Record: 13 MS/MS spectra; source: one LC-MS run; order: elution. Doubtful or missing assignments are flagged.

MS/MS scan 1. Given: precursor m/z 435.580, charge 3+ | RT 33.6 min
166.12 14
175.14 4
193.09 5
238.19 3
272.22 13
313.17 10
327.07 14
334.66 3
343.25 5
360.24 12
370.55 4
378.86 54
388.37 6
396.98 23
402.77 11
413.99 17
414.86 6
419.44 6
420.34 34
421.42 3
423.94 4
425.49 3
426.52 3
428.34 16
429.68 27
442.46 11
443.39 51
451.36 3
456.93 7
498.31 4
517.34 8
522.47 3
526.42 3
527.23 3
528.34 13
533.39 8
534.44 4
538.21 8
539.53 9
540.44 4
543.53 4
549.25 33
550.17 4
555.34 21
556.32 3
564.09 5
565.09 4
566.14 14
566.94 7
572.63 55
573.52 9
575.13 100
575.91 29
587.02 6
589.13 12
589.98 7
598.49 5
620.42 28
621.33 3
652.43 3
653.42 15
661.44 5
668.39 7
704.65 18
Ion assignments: y1 175.14 | y2 272.22 | y3 428.34 | y6(2+) 343.25 | y7(2+) 378.86 | y8(2+) 443.39 | b1 420.34 | b2 549.25 | b3 620.42 | b7(2+) 517.34 | b8(2+) 566.14 | y5-NH3 555.34 | parent-H2O(3+) 429.68 | b1 iso1 421.42 | b2 iso1 550.17 | y5-NH3 iso1 556.32 | b3 iso1 621.33
Matches:
1. [+304.2071]-DEALGSRPR, 90%
Elemental formula: C48[13C]7H94N16[15N]2O18
Precursor neutral mass: 1303.718 Da
Stretches of unproven order: L4-S6

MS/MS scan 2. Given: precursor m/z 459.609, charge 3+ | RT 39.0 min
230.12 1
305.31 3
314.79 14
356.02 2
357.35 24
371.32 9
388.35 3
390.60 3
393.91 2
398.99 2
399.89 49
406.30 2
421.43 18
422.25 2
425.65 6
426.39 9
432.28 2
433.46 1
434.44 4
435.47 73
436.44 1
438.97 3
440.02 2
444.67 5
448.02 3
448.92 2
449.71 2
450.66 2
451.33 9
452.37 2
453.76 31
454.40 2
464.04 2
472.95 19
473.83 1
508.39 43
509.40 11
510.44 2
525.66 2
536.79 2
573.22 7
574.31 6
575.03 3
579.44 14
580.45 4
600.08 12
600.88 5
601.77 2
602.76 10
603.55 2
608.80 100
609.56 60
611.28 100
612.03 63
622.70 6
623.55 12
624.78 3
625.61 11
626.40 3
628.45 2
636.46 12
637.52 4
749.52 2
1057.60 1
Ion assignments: -
Matches: unidentified
Precursor neutral mass: 1375.805 Da

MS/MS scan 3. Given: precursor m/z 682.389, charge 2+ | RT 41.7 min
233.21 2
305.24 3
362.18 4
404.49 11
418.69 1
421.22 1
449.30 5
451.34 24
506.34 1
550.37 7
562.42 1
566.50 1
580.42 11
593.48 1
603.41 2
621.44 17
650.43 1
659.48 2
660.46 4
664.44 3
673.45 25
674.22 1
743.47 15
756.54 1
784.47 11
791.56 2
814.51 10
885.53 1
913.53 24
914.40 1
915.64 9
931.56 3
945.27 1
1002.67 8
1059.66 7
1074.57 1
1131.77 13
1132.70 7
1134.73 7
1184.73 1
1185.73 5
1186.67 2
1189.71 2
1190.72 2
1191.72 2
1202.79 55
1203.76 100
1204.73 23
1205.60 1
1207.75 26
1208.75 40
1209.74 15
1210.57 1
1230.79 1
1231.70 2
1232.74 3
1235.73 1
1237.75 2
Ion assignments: -
Matches: unassigned
Precursor neutral mass: 1362.763 Da

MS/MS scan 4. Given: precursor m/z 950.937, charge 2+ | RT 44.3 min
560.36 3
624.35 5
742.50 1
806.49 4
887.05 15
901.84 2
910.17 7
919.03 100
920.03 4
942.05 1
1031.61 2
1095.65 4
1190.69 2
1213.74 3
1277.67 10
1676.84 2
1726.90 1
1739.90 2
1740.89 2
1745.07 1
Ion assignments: y7 806.49 | y12 1277.67 | b3 624.35 | b8 1095.65 | b14 1726.90
Matches:
1. [+304.2071]-GM[+15.9949]DSPTADIANM[+15.9949]GER, 90%
Elemental formula: C69[13C]7H126N20[15N]2O30S2
Precursor neutral mass: 1899.859 Da
Stretches of unproven order: G1-D3, S4-D8, I9-E14

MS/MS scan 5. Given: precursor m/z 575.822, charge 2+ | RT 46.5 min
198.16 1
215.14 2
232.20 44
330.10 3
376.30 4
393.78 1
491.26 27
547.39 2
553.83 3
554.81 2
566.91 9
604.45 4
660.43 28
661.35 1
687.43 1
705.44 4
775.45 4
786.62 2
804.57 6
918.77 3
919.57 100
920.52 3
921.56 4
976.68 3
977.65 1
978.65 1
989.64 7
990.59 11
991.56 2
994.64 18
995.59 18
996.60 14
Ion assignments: y2 232.20 | y6 660.43 | y7 775.45 | b1 376.30 | b2 491.26 | b3 604.45 | b4 705.44 | b5 804.57 | b6 919.57 | b7 976.68 | y2-NH3 215.14 | y3-NH3 330.10 | b4-H2O 687.43 | b5-H2O 786.62 | parent-H2O(2+) 566.91 | y6 iso1 661.35 | b6 iso1 920.52 | b7 iso1 977.65
Matches:
1. [+304.2071]-ADITVDGR, 98%
Elemental formula: C42[13C]7H84N12[15N]2O17
Precursor neutral mass: 1149.629 Da
Stretches of unproven order: none

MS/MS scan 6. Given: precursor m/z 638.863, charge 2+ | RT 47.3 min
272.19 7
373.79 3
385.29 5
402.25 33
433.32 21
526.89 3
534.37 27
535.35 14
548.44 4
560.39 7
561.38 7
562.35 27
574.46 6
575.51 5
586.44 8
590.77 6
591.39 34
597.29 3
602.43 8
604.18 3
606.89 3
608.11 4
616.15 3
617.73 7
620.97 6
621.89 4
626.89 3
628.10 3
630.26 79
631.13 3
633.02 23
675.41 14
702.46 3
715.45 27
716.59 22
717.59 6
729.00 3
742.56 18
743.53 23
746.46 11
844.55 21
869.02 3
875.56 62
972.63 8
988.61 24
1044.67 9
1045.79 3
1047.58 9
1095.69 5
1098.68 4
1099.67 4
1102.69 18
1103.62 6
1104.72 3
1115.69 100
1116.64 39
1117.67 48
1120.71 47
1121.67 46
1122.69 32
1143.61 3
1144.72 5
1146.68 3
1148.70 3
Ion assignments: y3 402.25 | y5 602.43 | y6 715.45 | y7 844.55 | b1 433.32 | b2 562.35 | b3 675.41 | b4 746.46 | b5 875.56 | b6 988.61 | b7 1102.69 | y2-NH3 272.19 | y3-NH3 385.29 | a2 534.37 | parent-H2O(2+) 630.26 | b7 iso1 1103.62
Matches:
1. [+304.2071]-QEIAEINR, 95%
Elemental formula: C48[13C]7H94N14[15N]2O18
Precursor neutral mass: 1275.711 Da
Stretches of unproven order: none

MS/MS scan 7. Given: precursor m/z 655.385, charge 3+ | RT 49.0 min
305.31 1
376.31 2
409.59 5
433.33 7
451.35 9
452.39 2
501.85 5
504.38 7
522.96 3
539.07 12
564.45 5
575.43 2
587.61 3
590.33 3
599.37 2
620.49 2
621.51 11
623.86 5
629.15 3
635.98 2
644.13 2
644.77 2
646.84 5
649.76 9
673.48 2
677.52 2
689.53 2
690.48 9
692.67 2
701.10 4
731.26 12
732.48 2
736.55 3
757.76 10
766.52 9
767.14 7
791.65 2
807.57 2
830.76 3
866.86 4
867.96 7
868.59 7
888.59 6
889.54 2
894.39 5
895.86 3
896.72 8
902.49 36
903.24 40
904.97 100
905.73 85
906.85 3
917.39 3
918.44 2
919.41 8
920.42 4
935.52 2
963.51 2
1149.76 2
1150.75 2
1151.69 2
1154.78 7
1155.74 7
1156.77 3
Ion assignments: y1 451.35 | y2 564.45 | y3 677.52 | y4 791.65 | y6(2+) 539.07 | y10(2+) 731.26 | y11(2+) 766.52 | b2 504.38 | b6 888.59 | b7(2+) 522.96 | b8(2+) 587.61 | b10(2+) 701.10 | b11(2+) or y11-H2O(2+) 757.76 | parent-H2O(3+) 649.76 | y1 iso1 452.39 | b6 iso1 889.54
Matches:
1. [+304.2071]-QAPSAERENLIK[+304.2071], 90%
Elemental formula: C73[13C]14H148N20[15N]4O26
Precursor neutral mass: 1963.133 Da
Stretches of unproven order: P3-E6

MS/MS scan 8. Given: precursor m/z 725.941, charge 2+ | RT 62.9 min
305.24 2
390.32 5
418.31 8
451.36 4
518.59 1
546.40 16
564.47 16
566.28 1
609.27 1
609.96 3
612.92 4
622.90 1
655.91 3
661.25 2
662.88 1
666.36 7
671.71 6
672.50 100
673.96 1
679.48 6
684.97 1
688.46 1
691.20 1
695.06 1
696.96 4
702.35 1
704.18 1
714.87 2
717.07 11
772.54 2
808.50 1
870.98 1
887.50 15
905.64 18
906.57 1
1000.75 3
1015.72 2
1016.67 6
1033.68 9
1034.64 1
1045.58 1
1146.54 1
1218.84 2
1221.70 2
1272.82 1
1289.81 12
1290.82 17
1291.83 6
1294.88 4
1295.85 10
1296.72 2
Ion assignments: y1 451.36 | y2 564.47 | y3 679.48 | y5 905.64 | y6 1033.68 | b1 418.31 | b2 546.40 | b4 772.54 | b5 887.50 | b6 1000.75 | y6-H2O 1015.72 | y6-NH3 1016.67 | a1 390.32 | parent-H2O(2+) 717.07 | y5 iso1 906.57 | y6 iso1 1034.64
Matches:
1. [+304.2071]-IQPEDIK[+304.2071], 95%
Elemental formula: C53[13C]14H113N11[15N]4O19
Precursor neutral mass: 1449.867 Da
Stretches of unproven order: P3-E4

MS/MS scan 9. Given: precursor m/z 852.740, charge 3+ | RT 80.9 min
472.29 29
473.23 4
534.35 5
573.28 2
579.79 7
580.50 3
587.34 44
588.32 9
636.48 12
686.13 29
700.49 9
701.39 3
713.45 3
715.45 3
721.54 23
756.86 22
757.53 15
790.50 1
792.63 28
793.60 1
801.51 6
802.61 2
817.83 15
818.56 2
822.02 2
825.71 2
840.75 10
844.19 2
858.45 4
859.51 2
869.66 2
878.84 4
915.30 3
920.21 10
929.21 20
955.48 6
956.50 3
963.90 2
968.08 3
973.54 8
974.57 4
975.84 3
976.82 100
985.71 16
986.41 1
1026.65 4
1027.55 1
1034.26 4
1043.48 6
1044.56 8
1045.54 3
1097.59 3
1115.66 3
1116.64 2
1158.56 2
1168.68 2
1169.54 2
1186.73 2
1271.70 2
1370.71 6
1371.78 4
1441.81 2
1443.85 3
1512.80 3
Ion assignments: y4 472.29 | y5 587.34 | y6 700.49 | y7 801.51 | y8 858.45 | y9 973.54 | y10 1044.56 | y11 1115.66 | b8 1158.56 | b9 1271.70 | b9(2+) 636.48 | b10 1370.71 | b10(2+) 686.13 | b11 1441.81 | b11(2+) 721.54 | b12 1512.80 | b12(2+) 756.86 | b13(2+) 792.63 | b16(2+) 929.21 | b17(2+) 985.71 | y9-H2O 955.48 | y11-H2O 1097.59 | b16-H2O(2+) 920.21 | b17-H2O(2+) 976.82 | y5 iso1 588.32 | y6 iso1 701.39 | y7 iso1 802.61 | y8 iso1 859.51 | y9 iso1 974.57 | y10 iso1 1045.54 | y11 iso1 1116.64 | b10 iso1 1371.78
Matches:
1. [+304.2071]-DASMAM[+15.9949]C[+57.0215]ALVAAADGTIDPAER, 50%
2. [+304.2071]-DASM[+15.9949]AMC[+57.0215]ALVAAADGTIDPAER, 45%
Positional isomers that this scan does not fully resolve.
Precursor neutral mass: 2555.198 Da

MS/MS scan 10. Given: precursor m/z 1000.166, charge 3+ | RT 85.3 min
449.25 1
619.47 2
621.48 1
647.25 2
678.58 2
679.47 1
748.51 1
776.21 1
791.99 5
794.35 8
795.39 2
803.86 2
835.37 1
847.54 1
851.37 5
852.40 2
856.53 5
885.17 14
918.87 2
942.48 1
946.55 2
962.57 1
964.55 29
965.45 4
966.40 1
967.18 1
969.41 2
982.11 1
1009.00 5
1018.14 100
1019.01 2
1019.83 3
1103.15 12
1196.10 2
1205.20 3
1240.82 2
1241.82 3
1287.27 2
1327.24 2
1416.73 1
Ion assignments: y6 1241.82 | y9(2+) 791.99 | y10(2+) 856.53 | y13(2+) 1018.14 | y15(2+) 1103.15 | y17(2+) 1205.20 | y19(2+) 1327.24 | y19(3+) 885.17 | b7 794.35 | b8 851.37 | b9 964.55 | y13-H2O(2+) 1009.00 | b7 iso1 795.39 | b8 iso1 852.40
Matches:
1. [+42.0106]-SDTPFGFGLPPEEPEDGDEGK[+304.2071]K[+304.2071], 99%
Elemental formula: C121[13C]14H202N26[15N]4O46
Precursor neutral mass: 2997.476 Da
Stretches of unproven order: S1-T3, P4-F5, G6-F7, P10-E12, P14-D16, G17-K22

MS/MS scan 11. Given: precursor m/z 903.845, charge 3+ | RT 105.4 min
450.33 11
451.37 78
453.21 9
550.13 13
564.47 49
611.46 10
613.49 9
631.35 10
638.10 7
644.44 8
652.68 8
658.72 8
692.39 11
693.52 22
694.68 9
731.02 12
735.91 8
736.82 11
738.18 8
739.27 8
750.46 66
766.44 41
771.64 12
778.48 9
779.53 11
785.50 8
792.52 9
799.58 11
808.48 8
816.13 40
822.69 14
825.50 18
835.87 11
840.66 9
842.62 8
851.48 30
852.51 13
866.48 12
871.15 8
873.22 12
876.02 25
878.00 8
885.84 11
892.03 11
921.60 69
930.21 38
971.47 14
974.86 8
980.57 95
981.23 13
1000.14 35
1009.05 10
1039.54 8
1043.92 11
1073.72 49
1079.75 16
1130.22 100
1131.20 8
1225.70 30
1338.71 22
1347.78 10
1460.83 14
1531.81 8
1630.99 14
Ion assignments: y1 451.37 | y2 564.47 | y3 693.52 | y4 750.46 | y5 851.48 | y7 1079.75 | b6 921.60 | b11 1460.83 | b11(2+) 731.02 | b12 1531.81 | b12(2+) 766.44 | b13 1630.99 | b13(2+) 816.13 | b15(2+) 930.21 | b16(2+) 980.57 | b17(2+) 1009.05 | b18(2+) 1073.72 | b17-H2O(2+) 1000.14 | y3 iso1 694.68 | y5 iso1 852.51
Matches:
1. [+304.2071]-FGAELVPDDIVAVDLTGEIK[+304.2071], 99%
Elemental formula: C111[13C]14H203N23[15N]4O38
Precursor neutral mass: 2708.513 Da
Stretches of unproven order: F1-V6, P7-V11, D14-L15

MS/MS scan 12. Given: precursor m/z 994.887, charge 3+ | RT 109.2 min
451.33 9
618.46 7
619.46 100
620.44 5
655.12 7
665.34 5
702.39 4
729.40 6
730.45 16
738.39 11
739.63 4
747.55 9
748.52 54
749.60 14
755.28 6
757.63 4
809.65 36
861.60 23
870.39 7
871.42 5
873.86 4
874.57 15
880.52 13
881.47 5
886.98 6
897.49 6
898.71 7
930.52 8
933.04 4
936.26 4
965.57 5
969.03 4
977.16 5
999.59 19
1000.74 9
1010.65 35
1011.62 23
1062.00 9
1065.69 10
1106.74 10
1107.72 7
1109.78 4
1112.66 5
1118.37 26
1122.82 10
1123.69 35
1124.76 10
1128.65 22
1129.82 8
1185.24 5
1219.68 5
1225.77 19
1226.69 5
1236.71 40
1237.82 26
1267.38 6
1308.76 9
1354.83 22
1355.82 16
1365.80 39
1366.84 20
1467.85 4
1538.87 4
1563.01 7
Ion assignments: -
Matches: not identified
Precursor neutral mass: 2981.639 Da

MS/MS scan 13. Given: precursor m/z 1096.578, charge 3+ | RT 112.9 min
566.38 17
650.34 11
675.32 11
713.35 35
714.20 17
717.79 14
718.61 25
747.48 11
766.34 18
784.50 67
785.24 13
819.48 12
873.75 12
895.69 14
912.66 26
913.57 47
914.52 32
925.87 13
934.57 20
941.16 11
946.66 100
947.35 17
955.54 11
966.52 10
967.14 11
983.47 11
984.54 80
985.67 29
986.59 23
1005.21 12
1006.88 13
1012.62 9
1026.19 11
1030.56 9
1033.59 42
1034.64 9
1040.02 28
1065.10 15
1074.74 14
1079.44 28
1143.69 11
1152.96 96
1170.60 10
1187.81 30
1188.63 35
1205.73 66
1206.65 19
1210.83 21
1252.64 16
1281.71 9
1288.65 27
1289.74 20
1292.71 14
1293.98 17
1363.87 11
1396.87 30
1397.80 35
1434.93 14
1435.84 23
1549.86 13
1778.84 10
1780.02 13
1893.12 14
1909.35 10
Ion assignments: y2 566.38 | y3 713.35 | y4 784.50 | y5 913.57 | y6 984.54 | y8 1210.83 | y10 1396.87 | y12(2+) 819.48 | b3 675.32 | b6 934.57 | b9 1205.73 | b10 1292.71 | b12 1434.93 | b13 1549.86 | b15 1778.84 | b16(2+) 946.66 | b20(2+) 1152.96 | b22(2+) 1252.64 | b8-H2O 1074.74 | b18-H2O(2+) 1030.56 | b20-H2O(2+) 1143.69 | b9-H2O or b21(2+) 1187.81 | b11 or y24(2+) 1363.87 | y3 iso1 714.20 | y5 iso1 914.52 | y6 iso1 985.67 | b9 iso1 1206.65 | b15 iso1 1780.02
Matches:
1. [+304.2071]-EQIASTASISAADTQIGELIAEAM[+15.9949]DK[+304.2071], 99%
Elemental formula: C127[13C]14H237N31[15N]4O51S
Precursor neutral mass: 3286.712 Da
Stretches of unproven order: E1-I3, A4-T6, A7-I9, G17-E18, D25-K26

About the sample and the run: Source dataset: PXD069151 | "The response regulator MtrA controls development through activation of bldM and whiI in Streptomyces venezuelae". Species of origin: Streptomyces venezuelae. Recorded for this sample: strain: NRRL B-65442; material: mycelium from agar colonies; time: 5 days; mixed channels: wild type and mtrA deletion, each on MYM agar and R2YE agar; genome: NZ_CP018074.1. The digest was prepared with trypsin. Acquisition: CID on Orbitrap Eclipse. Fragment tolerance: 0.5 m/z.